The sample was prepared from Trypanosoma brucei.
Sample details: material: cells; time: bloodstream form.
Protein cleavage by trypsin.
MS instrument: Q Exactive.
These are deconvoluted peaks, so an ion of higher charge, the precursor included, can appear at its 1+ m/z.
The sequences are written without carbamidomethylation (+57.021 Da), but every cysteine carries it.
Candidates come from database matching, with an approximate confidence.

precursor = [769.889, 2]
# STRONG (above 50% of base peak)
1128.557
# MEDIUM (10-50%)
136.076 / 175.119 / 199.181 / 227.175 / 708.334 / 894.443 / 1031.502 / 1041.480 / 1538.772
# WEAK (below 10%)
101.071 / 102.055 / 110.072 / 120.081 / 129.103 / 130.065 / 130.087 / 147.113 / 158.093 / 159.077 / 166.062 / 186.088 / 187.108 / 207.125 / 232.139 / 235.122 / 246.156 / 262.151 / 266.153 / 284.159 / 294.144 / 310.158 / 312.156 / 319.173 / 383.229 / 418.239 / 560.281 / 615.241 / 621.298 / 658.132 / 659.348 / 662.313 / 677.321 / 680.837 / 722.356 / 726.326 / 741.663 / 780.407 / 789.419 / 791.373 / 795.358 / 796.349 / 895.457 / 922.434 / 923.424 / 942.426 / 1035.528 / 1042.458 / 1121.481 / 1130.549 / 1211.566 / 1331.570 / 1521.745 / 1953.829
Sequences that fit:
1. [-17.0265]-QSIVPHNAQYVGSR (prob. 99%)
Modified residues: cyclisation to pyroglutamate on the N-terminus; Chemical formula: C67H103N21O21; Matched intensity: 59%; Bond coverage: 9 of 13; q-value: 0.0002; From protein: SEC7 domain-containing protein (Tb08.26N11.250, Q581Z8); Precursor neutral mass: 1537.763 Da
Fragment ions:
m/z 175.119: y1
m/z 262.151: y2
m/z 319.173: y3
m/z 418.239: y4
m/z 780.407: y7
m/z 894.443: y8
m/z 1031.502: y9
m/z 1128.557: y10
m/z 312.156: b3
m/z 158.093: y1-NH3
m/z 294.144: b3-H2O
m/z 284.159: a3
m/z 1538.772: precursor
m/z 186.088: int(NA)
m/z 207.125: int(PH-CO)
m/z 235.122: int(PH)
m/z 101.071: imm. Q
m/z 110.072: imm. H
m/z 136.076: imm. Y